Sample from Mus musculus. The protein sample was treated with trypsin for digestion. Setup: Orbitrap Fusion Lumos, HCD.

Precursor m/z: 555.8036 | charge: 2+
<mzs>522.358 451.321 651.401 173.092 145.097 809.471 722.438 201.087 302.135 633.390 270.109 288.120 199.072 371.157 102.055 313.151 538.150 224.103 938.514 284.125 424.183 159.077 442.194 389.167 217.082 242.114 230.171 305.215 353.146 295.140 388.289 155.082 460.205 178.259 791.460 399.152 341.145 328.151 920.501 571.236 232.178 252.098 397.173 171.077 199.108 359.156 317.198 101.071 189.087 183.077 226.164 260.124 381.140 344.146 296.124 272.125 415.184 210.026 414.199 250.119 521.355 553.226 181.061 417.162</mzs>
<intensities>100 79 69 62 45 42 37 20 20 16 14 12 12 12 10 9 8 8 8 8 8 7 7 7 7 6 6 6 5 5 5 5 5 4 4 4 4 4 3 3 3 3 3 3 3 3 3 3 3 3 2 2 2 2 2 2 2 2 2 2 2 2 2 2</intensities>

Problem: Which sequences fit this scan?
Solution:
1. TAESAEAK(+304.21) [99%]

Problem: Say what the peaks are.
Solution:
- E immonium, 102.055
- a2, 145.097
- b2-H2O, 155.082
- SA internal, 159.077
- b2, 173.092
- AE-H2O internal, 183.077
- ES-CO internal, 189.087
- ES-H2O internal, 199.072
- AE internal, 201.087
- ES internal, 217.082
- AES-H2O internal, 270.109
- AEA internal, 272.125
- b3-H2O, 284.125
- AES internal, 288.120
- b3, 302.135
- whole tag, 305.215
- AESA internal, 359.156
- b4-H2O, 371.157
- b4, 389.167
- ESAE internal, 417.162
- b5-H2O, 442.194
- y1, 451.321
- b5, 460.205
- y2, 522.358
- b6-H2O, 571.236
- y3-H2O, 633.390
- y3, 651.401
- y4, 722.438
- y5-H2O, 791.460
- y5, 809.471
- y6-H2O, 920.501
- y6, 938.514

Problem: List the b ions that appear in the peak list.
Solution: b2, b3, b4 and b5.